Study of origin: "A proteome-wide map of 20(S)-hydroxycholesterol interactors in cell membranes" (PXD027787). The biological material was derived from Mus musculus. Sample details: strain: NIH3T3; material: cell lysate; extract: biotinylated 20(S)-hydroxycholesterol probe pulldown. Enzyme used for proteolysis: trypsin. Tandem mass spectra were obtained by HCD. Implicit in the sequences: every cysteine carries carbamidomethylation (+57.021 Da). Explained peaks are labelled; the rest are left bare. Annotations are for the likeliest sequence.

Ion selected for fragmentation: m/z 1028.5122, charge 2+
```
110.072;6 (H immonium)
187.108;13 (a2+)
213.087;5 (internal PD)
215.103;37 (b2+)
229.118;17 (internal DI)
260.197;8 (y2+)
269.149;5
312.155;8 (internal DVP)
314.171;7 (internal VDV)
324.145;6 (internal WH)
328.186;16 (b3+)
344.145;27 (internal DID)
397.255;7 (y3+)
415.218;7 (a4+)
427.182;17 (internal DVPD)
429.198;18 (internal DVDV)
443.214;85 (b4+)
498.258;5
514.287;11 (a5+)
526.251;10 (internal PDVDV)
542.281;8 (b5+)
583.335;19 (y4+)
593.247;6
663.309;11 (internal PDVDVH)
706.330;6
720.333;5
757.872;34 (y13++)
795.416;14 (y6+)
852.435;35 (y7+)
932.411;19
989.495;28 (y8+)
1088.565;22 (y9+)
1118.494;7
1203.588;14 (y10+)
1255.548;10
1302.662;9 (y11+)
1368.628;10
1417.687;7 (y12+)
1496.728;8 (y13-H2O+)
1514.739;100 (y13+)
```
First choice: VDIDVPDVDVHGPDWHLK (very strong)
Modified residues: none
Formula: C93H138N24O29
Monoisotopic mass: 2055.0062 Da
Mass error: +1.8 ppm
Matched intensity: 89%
Backbone bonds with an ion: 14 of 17
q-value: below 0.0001
Taxon: Mus musculus
Measured neutral mass: 2055.010 Da
Stretches of unproven order: V1-D2, P13-D14, L17-K18